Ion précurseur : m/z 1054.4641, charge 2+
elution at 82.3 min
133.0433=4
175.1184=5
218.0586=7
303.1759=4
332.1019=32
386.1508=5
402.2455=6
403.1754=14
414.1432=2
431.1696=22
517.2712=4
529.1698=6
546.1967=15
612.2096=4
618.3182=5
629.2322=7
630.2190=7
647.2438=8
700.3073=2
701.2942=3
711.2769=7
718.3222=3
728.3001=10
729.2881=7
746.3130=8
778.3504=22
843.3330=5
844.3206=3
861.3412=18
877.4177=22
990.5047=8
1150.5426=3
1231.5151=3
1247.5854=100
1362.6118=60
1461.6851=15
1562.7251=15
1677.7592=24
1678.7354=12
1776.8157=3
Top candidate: C[Carbamidomethyl]GNVDTVDPC[Carbamidomethyl]IVC[Carbamidomethyl]TDVQR
ID confidence: 0.99
Modified residues: carbamidomethylation on C1, carbamidomethylation on C10 and carbamidomethylation on C13; Formula: C83H138N26O32S3; Calculated mass: 2106.9133 Da; Precursor error: +0.2 ppm; Intensity explained: 93%; Order not shown by the fragments: C1-G2
Marked peaks: 1247.5854 is y10; 1362.6118 is y11; 332.1019 is b3; 1677.7592 is y14; 778.3504 is y6; 877.4177 is y7; 431.1696 is b4; 861.3412 is b8; 1562.7251 is y13; 1461.6851 is y12; 546.1967 is b5; 403.1754 is a4; 728.3001 is b7-H2O; 746.3130 is b7; 647.2438 is b6; 990.5047 is y8; 729.2881 is b7-NH3; 218.0586 is b2; 629.2322 is b6-H2O; 630.2190 is b6-NH3; 402.2455 is y3; 529.1698 is b5-NH3; 175.1184 is y1; 618.3182 is y5; 843.3330 is b8-H2O; 133.0433 is a1; 517.2712 is y4; 303.1759 is y2; 844.3206 is b8-NH3; 1776.8157 is y15; 1150.5426 is y9; 1231.5151 is b11; 718.3222 is a7; 414.1432 is b4-NH3

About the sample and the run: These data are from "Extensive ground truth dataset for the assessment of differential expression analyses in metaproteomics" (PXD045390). Digestion of the proteins employed trypsin. Spectra were acquired by HCD fragmentation; the instrument was Orbitrap Exploris 480.